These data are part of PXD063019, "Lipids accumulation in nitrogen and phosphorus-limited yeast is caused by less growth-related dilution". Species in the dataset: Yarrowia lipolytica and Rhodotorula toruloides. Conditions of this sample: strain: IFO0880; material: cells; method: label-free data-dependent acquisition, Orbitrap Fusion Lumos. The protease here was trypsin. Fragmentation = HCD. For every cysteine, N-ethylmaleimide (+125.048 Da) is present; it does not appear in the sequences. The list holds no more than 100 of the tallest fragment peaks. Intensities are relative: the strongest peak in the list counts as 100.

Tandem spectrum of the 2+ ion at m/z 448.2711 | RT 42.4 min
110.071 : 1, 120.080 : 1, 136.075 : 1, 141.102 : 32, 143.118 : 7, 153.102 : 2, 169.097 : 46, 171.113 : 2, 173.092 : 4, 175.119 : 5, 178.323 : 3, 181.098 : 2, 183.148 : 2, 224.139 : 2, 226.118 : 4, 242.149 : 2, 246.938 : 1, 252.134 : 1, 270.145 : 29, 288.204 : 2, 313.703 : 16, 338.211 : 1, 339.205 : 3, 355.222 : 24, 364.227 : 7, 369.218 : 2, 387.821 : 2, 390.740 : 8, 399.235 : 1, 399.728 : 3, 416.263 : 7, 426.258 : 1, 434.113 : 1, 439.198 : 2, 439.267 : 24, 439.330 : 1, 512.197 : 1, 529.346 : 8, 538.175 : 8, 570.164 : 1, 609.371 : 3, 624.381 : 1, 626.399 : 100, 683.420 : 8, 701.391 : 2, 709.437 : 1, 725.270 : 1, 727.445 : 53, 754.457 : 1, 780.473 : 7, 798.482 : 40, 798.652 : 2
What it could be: {"PATPLQLR": "99%"}
Modifications: none | Bond coverage: 7 of 7 | Measured neutral mass: 894.528 Da | Order not shown by the fragments: none
Interpreted peaks: [(626.399, "y_5"), (727.445, "y_6"), (169.097, "b_2"), (798.482, "y_7"), (141.102, "a_2"), (270.145, "b_3"), (439.267, "precursor-H2O²⁺"), (355.222, "y_6-H2O²⁺"), (313.703, "y_5²⁺"), (529.346, "y_4"), (390.740, "y_7-H2O²⁺"), (364.227, "y_6²⁺"), (416.263, "y_3"), (780.473, "y_7-H2O"), (175.119, "y_1"), (173.092, "int(AT)"), (339.205, "int(PLQ)"), (609.371, "y_5-NH3"), (288.204, "y_2"), (242.149, "a_3"), (252.134, "b_3-H2O"), (399.235, "y_3-NH3"), (709.437, "y_6-H2O")]